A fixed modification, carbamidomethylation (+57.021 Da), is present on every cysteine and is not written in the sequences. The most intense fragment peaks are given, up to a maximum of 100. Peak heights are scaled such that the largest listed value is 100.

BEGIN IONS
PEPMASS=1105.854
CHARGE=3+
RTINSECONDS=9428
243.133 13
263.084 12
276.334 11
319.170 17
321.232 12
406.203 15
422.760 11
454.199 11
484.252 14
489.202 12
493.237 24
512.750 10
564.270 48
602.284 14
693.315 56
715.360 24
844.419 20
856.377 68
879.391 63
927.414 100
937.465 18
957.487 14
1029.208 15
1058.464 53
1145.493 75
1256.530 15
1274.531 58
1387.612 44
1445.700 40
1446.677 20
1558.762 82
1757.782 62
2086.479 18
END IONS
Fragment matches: 319.170 y3+ +GSR, 406.203 y4+ +S, 493.237 y5+ +S, 564.270 y6+ +A, 693.315 y7+ +E, 856.377 y8+ +Y, 927.414 y9+ +A, 1058.464 y10+ +M, 1145.493 y11+ +S, 1274.531 y12+ +E, 1387.612 y13+ +L, 1757.782 y16+ +PSW, 879.391 y16++, 243.133 b2+ +EL, 489.202 b4+ +MD, 602.284 b5+ +I, 715.360 b6+ +L, 844.419 b7+ +E, 1445.700 b12+, 1558.762 b13+ +I, 1256.530 y12-H2O+, 1446.677 b25-H2O++, 484.252 int. IPSW
Top hit: ELMDILEESKQEIPSWLESMAYEASSGSR
Match confidence: 98%
Chemical formula: C142H223N35O52S2
Calculated monoisotopic mass: 3314.5323 Da
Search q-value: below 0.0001

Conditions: Sample organism: Nematostella vectensis. The peptides result from digestion with trypsin. Which instrument and fragmentation? Q Exactive and HCD.